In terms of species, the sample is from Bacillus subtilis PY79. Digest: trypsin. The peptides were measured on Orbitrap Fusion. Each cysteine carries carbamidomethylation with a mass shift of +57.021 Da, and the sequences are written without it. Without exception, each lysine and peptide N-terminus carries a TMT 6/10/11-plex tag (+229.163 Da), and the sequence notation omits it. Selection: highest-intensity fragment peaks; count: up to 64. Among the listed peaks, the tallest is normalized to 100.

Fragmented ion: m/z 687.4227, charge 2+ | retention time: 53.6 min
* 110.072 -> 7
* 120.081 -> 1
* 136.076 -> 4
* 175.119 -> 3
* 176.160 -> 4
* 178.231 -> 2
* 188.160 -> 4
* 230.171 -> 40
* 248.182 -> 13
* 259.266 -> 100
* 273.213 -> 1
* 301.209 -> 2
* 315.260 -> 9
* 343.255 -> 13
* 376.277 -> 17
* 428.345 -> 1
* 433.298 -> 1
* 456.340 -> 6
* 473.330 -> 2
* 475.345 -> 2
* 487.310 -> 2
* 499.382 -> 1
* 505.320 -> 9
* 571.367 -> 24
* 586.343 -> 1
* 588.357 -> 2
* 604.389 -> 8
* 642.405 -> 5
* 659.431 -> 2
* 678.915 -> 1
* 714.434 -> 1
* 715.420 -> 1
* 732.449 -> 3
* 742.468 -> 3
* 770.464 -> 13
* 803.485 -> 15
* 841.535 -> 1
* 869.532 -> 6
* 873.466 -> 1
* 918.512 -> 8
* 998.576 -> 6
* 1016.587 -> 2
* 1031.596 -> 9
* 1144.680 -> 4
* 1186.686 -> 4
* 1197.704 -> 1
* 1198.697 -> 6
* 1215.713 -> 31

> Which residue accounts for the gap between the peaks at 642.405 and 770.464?
The observed gap, 128.059, agrees with the residue mass of glutamine (Q), 128.059.

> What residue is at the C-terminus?
Lysine, symbol K.

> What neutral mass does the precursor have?
Mass (neutral) 1372.831 Da, computed as (m/z − 1.00728) × 2.

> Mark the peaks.
  376.277 y1
  505.320 y2
  604.389 y3
  732.449 y4
  803.485 y5
  918.512 y6
  1031.596 y7
  343.255 b1
  456.340 b2
  571.367 b3
  642.405 b4
  770.464 b5
  869.532 b6
  998.576 b7
  487.310 y2-H2O
  714.434 y4-H2O
  715.420 y4-NH3
  315.260 a1
  428.345 a2
  742.468 a5
  841.535 a6
  678.915 precursor-NH3++
  230.171 tag ion

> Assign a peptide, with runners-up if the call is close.
LLN(deam)AQVEK
Conf.: 99%

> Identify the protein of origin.
Stage V sporulation protein AF (spoVAF, P31845), residues 88 to 95.

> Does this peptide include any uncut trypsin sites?
The peptide contains none.

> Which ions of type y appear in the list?
y1, y2, y3, y4, y5, y6 and y7.

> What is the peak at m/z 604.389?
m/z 604.389: y3, the last 3 residues (VEK), charge 1+.